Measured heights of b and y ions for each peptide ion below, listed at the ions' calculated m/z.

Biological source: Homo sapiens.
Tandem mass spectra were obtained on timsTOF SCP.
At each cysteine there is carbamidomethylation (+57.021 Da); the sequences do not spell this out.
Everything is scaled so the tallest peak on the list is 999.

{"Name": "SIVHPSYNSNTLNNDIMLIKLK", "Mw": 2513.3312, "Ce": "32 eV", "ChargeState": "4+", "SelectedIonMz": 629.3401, "msms": [[373.254, 999, "y6^2+"], [388.292, 859, "y3"], [437.251, 507, "b4"], [501.376, 453, "y4"], [601.352, 195, "y10^2+"], [614.460, 406, "y5"], [621.336, 406, "b6"], [714.349, 780, "b13^2+"], [745.500, 812, "y6"], [784.399, 624, "b7"], [858.585, 429, "y7"], [898.442, 304, "b8"]]}

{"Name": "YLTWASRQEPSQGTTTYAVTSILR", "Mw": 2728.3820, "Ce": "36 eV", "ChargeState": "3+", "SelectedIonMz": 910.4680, "msms": [[488.319, 340, "y4"], [562.819, 823, "y10^2+"], [568.280, 640, "b9^2+"], [589.367, 614, "y5"], [616.807, 999, "b10^2+"], [635.319, 392, "b5"], [688.435, 411, "y6"], [722.351, 340, "b6"], [759.472, 503, "y7"], [797.925, 464, "y15^2+"], [803.386, 483, "b14^2+"], [922.536, 261, "y8"], [985.966, 659, "b17^2+"], [1023.583, 568, "y9"], [1176.601, 777, "y21^2+"]]}

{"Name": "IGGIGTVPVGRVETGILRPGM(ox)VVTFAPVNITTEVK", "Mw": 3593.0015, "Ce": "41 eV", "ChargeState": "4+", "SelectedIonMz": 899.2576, "msms": [[246.181, 207, "y2"], [341.218, 301, "b4"], [375.224, 298, "y3"], [476.271, 68, "y4"], [499.287, 236, "b6"], [500.787, 999, "y9^2+"], [504.303, 320, "b11^2+"], [577.319, 171, "y5"], [598.356, 197, "b7"], [609.840, 394, "y11^2+"], [618.359, 314, "b13^2+"], [690.403, 139, "y6"], [804.446, 200, "y7"], [851.499, 230, "b10"], [1000.567, 423, "y9"], [1088.617, 362, "b22^2+"], [1138.151, 168, "b23^2+"], [1294.212, 343, "y24^2+"], [1319.721, 284, "y12"]]}

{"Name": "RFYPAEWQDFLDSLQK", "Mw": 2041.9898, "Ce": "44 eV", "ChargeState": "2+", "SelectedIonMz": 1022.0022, "msms": [[467.240, 822, "b3"], [475.287, 893, "y4"], [590.314, 999, "y5"], [703.398, 453, "y6"], [764.373, 312, "b6"], [1078.510, 340, "b8"]]}

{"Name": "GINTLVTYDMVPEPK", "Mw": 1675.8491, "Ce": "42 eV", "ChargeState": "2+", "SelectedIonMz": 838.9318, "msms": [[244.166, 447, "y2"], [285.156, 408, "b3"], [373.208, 288, "y3"], [386.203, 946, "b4"], [470.261, 999, "y4"], [499.287, 303, "b5"], [569.329, 471, "y5"], [598.356, 269, "b6"], [700.370, 327, "y6"], [815.397, 259, "y7"], [977.494, 168, "b9"], [978.460, 245, "y8"], [1079.508, 245, "y9"], [1108.534, 269, "b10"], [1178.576, 221, "y10"], [1291.660, 668, "y11"], [1392.708, 197, "y12"], [1433.698, 250, "b13"]]}

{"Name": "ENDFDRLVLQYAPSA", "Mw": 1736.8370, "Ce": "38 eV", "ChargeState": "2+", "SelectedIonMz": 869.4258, "msms": [[274.140, 999, "y3"], [345.177, 841, "y4"], [506.188, 520, "b4"], [508.240, 739, "y5"], [636.299, 547, "y6"], [749.383, 390, "y7"], [777.316, 376, "b6"], [848.451, 308, "y8"], [989.469, 705, "b8"], [1102.553, 431, "b9"], [1230.611, 370, "b10"], [1393.675, 725, "b11"], [1464.712, 500, "b12"]]}